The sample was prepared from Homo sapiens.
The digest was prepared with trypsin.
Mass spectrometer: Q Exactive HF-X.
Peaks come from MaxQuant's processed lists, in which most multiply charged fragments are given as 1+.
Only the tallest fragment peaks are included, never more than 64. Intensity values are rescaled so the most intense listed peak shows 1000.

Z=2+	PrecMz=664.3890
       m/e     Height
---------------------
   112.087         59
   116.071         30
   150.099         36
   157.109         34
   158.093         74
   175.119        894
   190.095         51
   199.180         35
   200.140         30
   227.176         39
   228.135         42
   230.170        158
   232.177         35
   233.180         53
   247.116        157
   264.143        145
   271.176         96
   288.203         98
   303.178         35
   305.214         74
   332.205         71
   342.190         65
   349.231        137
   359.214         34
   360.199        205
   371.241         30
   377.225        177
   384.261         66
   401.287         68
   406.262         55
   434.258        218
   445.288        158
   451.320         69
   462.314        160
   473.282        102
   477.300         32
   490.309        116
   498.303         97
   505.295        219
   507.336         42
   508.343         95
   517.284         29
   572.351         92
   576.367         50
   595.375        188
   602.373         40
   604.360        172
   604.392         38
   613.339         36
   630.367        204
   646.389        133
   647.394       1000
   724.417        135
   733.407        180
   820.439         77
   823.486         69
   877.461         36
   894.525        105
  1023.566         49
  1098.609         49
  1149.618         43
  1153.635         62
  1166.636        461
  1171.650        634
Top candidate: (tmtpro)-EAVESGK(tmtpro)
Confidence: 99%
Modified residues: a TMTpro tag on the N-terminus and a TMTpro tag on K7 | Calculated monoisotopic mass: 1326.7640 Da | Precursor error: -0.4 ppm | Matched intensity: 21% | From protein: Laminin subunit alpha-2 (LAMA2, P24043) | Species: Homo sapiens | Measured neutral mass: 1326.763 Da | Order not fixed by the main ion series: none
Peak labels: 451.320 -> y1, 508.343 -> y2, 595.375 -> y3, 724.417 -> y4, 823.486 -> y5, 894.525 -> y6, 434.258 -> b1, 505.295 -> b2, 604.360 -> b3, 733.407 -> b4, 820.439 -> b5, 877.461 -> b6, 406.262 -> a1, 477.300 -> a2, 576.367 -> a3, 305.214 -> cleaved tag